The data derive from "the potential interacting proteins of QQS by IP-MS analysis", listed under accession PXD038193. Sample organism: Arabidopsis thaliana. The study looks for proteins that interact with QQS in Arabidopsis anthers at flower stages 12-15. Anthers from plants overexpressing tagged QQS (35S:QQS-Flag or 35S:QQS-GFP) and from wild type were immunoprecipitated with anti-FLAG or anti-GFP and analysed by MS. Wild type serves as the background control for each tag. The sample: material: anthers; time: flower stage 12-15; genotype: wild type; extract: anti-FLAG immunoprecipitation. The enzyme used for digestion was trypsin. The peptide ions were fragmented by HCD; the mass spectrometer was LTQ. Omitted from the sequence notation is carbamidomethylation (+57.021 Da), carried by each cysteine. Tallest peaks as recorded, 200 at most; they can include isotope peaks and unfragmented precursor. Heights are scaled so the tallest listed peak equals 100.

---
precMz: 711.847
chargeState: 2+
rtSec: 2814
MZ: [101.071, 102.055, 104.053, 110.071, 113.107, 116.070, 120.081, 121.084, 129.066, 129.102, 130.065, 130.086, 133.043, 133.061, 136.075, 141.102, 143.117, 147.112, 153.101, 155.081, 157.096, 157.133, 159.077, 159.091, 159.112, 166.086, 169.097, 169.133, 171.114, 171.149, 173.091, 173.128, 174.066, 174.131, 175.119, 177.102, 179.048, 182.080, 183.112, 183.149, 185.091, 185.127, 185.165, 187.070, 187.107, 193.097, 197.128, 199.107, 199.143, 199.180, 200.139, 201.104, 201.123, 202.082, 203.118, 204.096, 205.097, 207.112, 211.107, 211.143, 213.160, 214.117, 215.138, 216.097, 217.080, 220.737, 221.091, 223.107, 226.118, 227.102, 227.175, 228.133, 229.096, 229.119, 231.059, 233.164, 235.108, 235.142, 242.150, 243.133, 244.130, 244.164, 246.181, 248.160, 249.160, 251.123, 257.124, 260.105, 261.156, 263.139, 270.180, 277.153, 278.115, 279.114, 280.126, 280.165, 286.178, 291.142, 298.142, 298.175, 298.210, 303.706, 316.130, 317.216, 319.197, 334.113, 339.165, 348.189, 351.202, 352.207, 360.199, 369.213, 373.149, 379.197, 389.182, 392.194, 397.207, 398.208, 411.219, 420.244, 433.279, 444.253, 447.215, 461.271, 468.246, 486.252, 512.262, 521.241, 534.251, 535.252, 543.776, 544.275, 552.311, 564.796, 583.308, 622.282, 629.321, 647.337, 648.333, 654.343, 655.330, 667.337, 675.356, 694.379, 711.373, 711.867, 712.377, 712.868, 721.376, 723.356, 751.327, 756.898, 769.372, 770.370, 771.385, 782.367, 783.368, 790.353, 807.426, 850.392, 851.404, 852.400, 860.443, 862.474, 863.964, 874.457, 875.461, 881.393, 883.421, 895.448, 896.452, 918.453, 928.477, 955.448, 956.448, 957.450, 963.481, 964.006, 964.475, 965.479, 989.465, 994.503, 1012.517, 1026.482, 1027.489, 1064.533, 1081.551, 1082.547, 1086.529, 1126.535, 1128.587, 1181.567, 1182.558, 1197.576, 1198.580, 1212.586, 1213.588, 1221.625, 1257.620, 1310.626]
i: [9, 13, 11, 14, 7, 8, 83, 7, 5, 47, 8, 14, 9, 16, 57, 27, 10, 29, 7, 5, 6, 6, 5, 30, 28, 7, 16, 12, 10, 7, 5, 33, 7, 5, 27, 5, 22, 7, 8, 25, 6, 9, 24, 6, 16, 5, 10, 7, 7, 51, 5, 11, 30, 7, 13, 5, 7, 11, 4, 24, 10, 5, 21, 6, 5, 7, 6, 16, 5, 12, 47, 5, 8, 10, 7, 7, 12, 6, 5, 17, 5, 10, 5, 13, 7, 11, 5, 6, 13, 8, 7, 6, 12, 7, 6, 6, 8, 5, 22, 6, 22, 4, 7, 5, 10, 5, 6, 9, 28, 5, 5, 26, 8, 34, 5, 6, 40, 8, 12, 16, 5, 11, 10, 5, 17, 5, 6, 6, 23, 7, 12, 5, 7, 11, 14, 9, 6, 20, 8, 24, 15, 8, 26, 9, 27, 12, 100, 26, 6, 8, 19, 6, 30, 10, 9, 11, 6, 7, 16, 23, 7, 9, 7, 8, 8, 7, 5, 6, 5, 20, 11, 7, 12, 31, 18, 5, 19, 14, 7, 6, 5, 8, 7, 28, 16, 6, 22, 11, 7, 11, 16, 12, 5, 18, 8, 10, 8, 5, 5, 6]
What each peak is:
147.112  y1
248.160  y2
319.197  y3
420.244  y4
583.308  y5
654.343  y6
769.372  y7
955.448  y8
1026.482  y9
1212.586  y11
211.107  b2
298.142  b3
397.207  b4
468.246  b5
129.102  y1-H2O
130.086  y1-NH3
193.097  b2-H2O
280.126  b3-H2O
379.197  b4-H2O
183.112  a2
369.213  a4
373.149  internal AWD
101.071  imm(Q)
136.075  imm(Y)
159.091  imm(W)
398.208  b4 iso1
770.370  y7 iso1
956.448  y8 iso1
957.450  y8 iso2
1027.489  y9 iso1
1213.588  y11 iso1
Hits:
1. [-17.0265]-QVSVAWDAYTATK | 0.99
Elemental formula: C65H95N15O21
Bond coverage: 11 of 12
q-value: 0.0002
From protein: UDP-glucose 6-dehydrogenase 3 (UGD3, Q9LF33)
Species: Arabidopsis thaliana
Neutral mass: 1421.679 Da
Order not fixed by the main ion series: Q1-V2